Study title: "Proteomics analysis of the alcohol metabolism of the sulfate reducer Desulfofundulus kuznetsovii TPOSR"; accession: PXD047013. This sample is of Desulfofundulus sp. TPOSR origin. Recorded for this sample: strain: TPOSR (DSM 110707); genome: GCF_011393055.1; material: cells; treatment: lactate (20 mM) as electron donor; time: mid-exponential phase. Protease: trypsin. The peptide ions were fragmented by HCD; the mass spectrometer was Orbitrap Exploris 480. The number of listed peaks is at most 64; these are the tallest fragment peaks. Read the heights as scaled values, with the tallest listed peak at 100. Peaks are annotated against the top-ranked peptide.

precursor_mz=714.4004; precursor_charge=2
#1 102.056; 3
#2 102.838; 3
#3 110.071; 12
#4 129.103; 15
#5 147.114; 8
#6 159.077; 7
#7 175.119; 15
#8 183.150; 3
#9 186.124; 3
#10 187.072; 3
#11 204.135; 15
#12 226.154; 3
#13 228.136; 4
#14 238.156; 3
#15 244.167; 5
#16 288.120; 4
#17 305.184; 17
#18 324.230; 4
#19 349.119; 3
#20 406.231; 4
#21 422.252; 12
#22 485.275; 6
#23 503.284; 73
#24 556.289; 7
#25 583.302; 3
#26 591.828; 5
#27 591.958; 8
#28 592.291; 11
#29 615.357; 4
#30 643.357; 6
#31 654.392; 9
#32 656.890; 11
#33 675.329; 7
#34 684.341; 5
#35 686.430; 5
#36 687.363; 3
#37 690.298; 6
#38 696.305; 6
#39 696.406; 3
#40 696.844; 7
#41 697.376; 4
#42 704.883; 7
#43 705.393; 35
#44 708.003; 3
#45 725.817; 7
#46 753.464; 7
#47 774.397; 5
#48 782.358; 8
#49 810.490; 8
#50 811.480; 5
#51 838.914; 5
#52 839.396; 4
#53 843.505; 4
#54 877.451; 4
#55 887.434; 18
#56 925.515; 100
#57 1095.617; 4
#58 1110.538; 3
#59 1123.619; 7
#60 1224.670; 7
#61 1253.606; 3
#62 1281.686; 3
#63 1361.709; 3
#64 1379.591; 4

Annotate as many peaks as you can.
129.103 y1-H2O; 147.114 y1; 159.077 int(TG); 186.124 y2-H2O; 204.135 y2; 305.184 y3; 406.231 y4; 485.275 y5-H2O; 503.284 y5; 654.392 b6; 656.890 y13++; 675.329 y7; 705.393 precursor-H2O++; 753.464 b7; 774.397 y8; 810.490 b8; 925.515 b9; 1095.617 a11; 1123.619 b11; 1224.670 b12; 1281.686 b13

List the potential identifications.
{"DRVVAIVGDPTTGK": 0.99}

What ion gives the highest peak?
The ion b9 accounts for m/z 925.515: the first 9 residues (DRVVAIVGD), charge 1+.

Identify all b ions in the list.
b6, b7, b8, b9, b11, b12 and b13.

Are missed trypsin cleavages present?
1: after R2.

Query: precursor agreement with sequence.
The calculated value is m/z 714.3963, and the resulting error is +5.8 ppm.